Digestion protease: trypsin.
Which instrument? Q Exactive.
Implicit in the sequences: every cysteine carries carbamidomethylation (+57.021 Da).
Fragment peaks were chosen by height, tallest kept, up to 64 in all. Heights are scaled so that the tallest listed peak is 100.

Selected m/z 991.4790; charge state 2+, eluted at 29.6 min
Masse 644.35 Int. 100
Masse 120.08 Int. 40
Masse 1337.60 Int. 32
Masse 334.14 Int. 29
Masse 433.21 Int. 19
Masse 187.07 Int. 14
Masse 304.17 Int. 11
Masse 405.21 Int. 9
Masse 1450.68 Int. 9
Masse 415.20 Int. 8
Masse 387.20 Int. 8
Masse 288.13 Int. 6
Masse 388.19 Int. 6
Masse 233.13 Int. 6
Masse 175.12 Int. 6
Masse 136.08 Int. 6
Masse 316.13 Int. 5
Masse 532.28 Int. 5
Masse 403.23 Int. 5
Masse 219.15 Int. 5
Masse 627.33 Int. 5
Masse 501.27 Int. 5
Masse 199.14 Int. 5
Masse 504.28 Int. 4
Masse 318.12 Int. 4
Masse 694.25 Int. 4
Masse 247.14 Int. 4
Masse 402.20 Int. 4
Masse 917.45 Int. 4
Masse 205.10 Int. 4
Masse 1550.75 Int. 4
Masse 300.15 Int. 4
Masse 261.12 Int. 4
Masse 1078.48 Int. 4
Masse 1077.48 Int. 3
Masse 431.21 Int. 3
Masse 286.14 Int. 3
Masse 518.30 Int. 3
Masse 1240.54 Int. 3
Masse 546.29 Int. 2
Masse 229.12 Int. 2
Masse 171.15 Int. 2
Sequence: EGFVVLPYCSADPVLCR (almost certain, 99%)
Modified residues: only the fixed ones
Formula: C88H136N22O26S2
Mass error: -0.2 ppm
Intensity explained: 88%
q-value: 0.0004
Neutral mass: 1980.943 Da
Order not shown by the fragments: E1-G2, S10-D12, P13-C16
Marked peaks:
m/z 175.12: y1
m/z 644.35: y5
m/z 917.45: y8
m/z 1077.48: y9
m/z 1240.54: y10
m/z 1337.60: y11
m/z 1450.68: y12
m/z 187.07: b2
m/z 334.14: b3
m/z 433.21: b4
m/z 532.28: b5
m/z 318.12: y2-NH3
m/z 431.21: y3-NH3
m/z 627.33: y5-NH3
m/z 316.13: b3-H2O
m/z 415.20: b4-H2O
m/z 405.21: a4
m/z 504.28: a5
m/z 171.15: VV-CO internal
m/z 199.14: VV internal
m/z 205.10: GF internal
m/z 219.15: FV-CO internal
m/z 233.13: PY-CO internal
m/z 247.14: FV internal
m/z 261.12: PY internal
m/z 304.17: GFV internal
m/z 403.23: GFVV internal
m/z 694.25: PYCSAD internal
m/z 120.08: F immonium
m/z 136.08: Y immonium
m/z 1078.48: y9 M+1